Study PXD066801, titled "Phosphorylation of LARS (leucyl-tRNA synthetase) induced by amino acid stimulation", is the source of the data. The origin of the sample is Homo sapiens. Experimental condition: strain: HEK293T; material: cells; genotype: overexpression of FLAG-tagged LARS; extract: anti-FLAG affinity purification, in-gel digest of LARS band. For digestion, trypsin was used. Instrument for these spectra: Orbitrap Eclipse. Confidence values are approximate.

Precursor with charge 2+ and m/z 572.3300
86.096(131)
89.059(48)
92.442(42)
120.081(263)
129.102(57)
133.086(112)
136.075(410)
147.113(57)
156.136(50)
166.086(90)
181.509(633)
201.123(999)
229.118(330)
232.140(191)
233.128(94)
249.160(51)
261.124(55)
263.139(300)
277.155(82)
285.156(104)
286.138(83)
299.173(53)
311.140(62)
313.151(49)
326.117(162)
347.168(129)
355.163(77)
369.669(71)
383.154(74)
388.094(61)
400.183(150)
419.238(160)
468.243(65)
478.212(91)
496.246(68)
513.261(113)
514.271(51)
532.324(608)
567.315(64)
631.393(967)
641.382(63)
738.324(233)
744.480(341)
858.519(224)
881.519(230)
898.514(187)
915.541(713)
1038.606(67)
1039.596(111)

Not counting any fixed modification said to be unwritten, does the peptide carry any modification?
Modifications to report: none.

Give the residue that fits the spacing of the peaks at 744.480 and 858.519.
Between the peaks lies a gap of 114.039, matching asparagine (N), for which the residue mass is 114.043.

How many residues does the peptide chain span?
A total of 10 residues.

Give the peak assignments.
166.09 = y1 | 263.14 = y2 | 419.24 = y3 | 532.32 = y4 | 631.39 = y5 | 744.48 = y6 | 858.52 = y7 | 915.54 = y8 | 229.12 = b2 | 286.14 = b3 | 400.18 = b4 | 513.26 = b5 | 881.52 = b8 | 898.51 = y8-NH3 | 383.15 = b4-NH3 | 496.25 = b5-NH3 | 201.12 = a2 | 285.16 = int. LGN | 86.10 = L/I immonium | 120.08 = F immonium

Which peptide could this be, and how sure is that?
DLGNLVLRPF [confident, 99%]